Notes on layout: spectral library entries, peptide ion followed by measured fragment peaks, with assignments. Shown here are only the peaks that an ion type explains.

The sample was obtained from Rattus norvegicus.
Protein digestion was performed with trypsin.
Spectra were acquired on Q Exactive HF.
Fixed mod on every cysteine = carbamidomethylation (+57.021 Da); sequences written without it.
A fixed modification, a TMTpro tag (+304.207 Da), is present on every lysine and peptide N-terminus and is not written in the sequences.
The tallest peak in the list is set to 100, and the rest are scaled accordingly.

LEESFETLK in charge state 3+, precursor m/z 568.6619
120.081/100% "F immonium"
187.144/11% "int. TL-CO"
207.113/7% "int. SF-CO"
213.087/6% "int. ET-H2O"
215.139/2% "int. TL"
231.098/1% "int. ET"
235.108/2% "int. SF"
249.123/3% "int. FE-CO"
277.118/8% "int. FE"
305.214/8% "whole tag"
390.303/4% "a1"
418.298/19% "b1"
451.320/99% "y1"
519.346/2% "a2"
547.341/27% "b2"
564.404/39% "y2"
647.440/2% "y3-H2O"
648.388/5% "a3"
665.451/29% "y3"
676.383/44% "b3"
735.421/9% "a4"
745.405/58% "b4-H2O"
763.415/77% "b4"
776.483/8% "y4-H2O"
794.494/9% "y4"
882.488/10% "a5"
892.473/12% "b5-H2O"
910.483/25% "b5"
1011.531/3% "a6"
1039.526/15% "b6"
1122.563/12% "b7-H2O"
1140.574/5% "b7"
Posterior probability: 99%

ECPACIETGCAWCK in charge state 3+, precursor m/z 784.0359
159.092/24% "W immonium"
305.214/13% "whole tag"
434.257/17% "b1"
451.320/65% "y1"
594.287/63% "b2"
611.350/100% "y2"
691.339/14% "b3"
734.380/7% "a4"
762.377/86% "b4"
780.405/11% "y3-NH3"
797.429/63% "y3"
868.467/24% "y4"
894.410/15% "a5"
922.406/92% "b5"
1007.494/6% "a6"
1035.490/34% "b6"
1085.515/16% "y6"
Posterior probability: 99%

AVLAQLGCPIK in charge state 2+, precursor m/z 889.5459
305.214/22% "whole tag"
348.257/16% "a1"
376.252/52% "b1"
447.325/8% "a2"
451.320/67% "y1"
475.320/57% "b2"
588.404/49% "b3"
659.442/50% "b4"
661.457/99% "y3"
759.506/7% "a5"
787.500/57% "b5"
821.488/19% "y4"
878.509/54% "y5"
900.584/33% "b6"
957.605/19% "b7"
991.594/31% "y6"
1089.641/19% "a8"
1102.627/8% "y7-NH3"
1117.637/32% "b8"
1119.652/20% "y7"
1190.689/22% "y8"
1303.775/17% "y9"
1327.774/12% "b10"
1402.845/9% "y10"
1778.083/100% "parent"
Posterior probability: 99%

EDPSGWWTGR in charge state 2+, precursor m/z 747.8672
158.092/3% "y1-NH3"
159.092/7% "W immonium"
175.119/9% "y1"
305.214/6% "whole tag"
434.257/3% "b1"
549.284/20% "b2"
790.393/4% "b5"
928.442/4% "y8-H2O"
929.427/4% "y8-NH3"
946.453/100% "y8"
948.471/3% "a6"
976.470/5% "b6"
1061.480/5% "y9"
Posterior probability: 99%